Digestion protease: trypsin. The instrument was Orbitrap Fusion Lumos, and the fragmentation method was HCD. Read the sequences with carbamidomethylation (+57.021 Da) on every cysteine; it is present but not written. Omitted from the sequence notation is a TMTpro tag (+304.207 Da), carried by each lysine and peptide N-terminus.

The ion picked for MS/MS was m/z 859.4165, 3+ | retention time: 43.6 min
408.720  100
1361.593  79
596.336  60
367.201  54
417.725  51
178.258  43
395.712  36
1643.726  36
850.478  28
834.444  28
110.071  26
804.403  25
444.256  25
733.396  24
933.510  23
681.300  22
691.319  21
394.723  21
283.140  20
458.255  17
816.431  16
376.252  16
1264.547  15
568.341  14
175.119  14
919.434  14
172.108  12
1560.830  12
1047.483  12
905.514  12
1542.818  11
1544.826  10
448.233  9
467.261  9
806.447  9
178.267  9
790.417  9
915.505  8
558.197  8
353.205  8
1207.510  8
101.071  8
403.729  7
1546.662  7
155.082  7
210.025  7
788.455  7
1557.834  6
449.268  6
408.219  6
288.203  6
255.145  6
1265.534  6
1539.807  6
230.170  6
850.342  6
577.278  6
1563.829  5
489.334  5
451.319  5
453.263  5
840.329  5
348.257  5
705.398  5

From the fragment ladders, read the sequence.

A precursor at m/z 859.4165 with charge 3+ means a neutral mass of 2575.228 Da.

y ladder as read from the C-terminus, with water plus a proton (19.018) as the base:
y1 175.119: +156.101 = R
y2 288.203: +113.084 = L/I
y3 448.233: +160.030 = C(+57.02)
y4 577.278: +129.045 = E
y5 691.319: +114.041 = N
y6 804.403: +113.084 = L/I
y7 919.434: +115.031 = D
y8 1047.483: +128.049 = Q
y9 1207.510: +160.027 = C(+57.02)
y10 1264.547: +57.037 = G
y11 1361.593: +97.046 = P
y13 1546.662: +185.069 = a gap that may be A + N, or G + Q (this step gives no order)
y14 1643.726: +97.064 = P
Difference between MH+ and the last y ion: 932.51 = a gap, left open

From a start of one proton (1.007), the b ions read from the N-terminal end:
b2 449.268: +448.261 = a gap that may be G + S, after taking off the terminal +304.21 (this step gives no order)
b3 596.336: +147.068 = F
b4 733.396: +137.060 = H
b5 834.444: +101.048 = T
b6 933.510: +99.066 = V

Putting the steps together: <448.261>FHTVP<185.069>PGCQDLNECLR. This is not a full sequence. Mass does not tell L from I, so L stands for either.

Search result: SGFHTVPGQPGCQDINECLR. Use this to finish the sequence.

- (+304.21)-SG: calculated 448.261, observed 448.261
- GQ: calculated 185.080, observed 185.069
The peptide's calculated mass is 2575.223 Da.

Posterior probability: 0.99
Ion assignments: b5-H2O²⁺ at 408.720, y11 at 1361.593, b3 at 596.336, b4²⁺ at 367.201, b5²⁺ at 417.725, y14 at 1643.726, b5 at 834.444, imm H at 110.071, y6 at 804.403, b4 at 733.396, b6 at 933.510, y11²⁺ at 681.300, y5 at 691.319, PGQ internal at 283.140, b6-H2O²⁺ at 458.255, b5-H2O at 816.431, y10 at 1264.547, a3 at 568.341, y1 at 175.119, y7 at 919.434, y8 at 1047.483, a6 at 905.514, y3 at 448.233, b6²⁺ at 467.261, a5 at 806.447, b6-H2O at 915.505, PGCQD internal at 558.197, y9 at 1207.510, imm Q at 101.071, y13 at 1546.662, PG internal at 155.082, b2 at 449.268, y2 at 288.203, y4 at 577.278, a4 at 705.398